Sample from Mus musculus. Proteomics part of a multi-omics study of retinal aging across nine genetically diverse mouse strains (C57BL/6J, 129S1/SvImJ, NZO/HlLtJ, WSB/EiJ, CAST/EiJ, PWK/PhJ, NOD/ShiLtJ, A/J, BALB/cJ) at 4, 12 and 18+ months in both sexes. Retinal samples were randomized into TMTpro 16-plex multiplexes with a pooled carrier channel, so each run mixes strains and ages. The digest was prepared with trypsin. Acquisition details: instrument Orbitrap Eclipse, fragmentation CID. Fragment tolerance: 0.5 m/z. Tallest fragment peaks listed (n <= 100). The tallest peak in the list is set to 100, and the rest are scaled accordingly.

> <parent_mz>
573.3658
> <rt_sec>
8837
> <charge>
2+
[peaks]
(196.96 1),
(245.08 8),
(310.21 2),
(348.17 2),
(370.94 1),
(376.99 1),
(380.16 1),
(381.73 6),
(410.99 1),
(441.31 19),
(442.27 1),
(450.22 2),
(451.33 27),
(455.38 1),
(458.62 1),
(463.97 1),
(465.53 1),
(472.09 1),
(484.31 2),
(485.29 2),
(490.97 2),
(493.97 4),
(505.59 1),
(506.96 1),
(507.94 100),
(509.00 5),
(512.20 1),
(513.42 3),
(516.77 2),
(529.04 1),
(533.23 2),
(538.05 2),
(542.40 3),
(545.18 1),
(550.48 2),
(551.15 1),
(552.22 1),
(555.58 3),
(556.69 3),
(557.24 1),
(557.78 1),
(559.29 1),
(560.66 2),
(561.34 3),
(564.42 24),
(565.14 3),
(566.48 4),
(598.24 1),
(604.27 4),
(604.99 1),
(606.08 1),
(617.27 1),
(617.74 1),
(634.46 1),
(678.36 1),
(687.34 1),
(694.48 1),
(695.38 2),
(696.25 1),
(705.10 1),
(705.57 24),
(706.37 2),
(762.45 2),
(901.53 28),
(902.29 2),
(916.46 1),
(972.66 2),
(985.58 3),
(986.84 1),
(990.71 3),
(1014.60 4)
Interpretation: [TMTpro]-WITPVLL
ID confidence: 95%
Molecular formula: C51[13C]7H93N9[15N]2O12; Calculated mass: 1144.7181 Da; Precursor mass error: -0.9 ppm; Intensity explained: 33%; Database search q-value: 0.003; Specificity: one end was not made by the enzyme; Stretches of unproven order: W1-I2, P4-V5
Assigned peaks:
y2 245.08
y4 441.31
y4 isotope 442.27
y5 542.40
precursor-18^2 564.42
b2 604.27
b3 705.57
b3 isotope 706.37
b5 901.53
b6 1014.60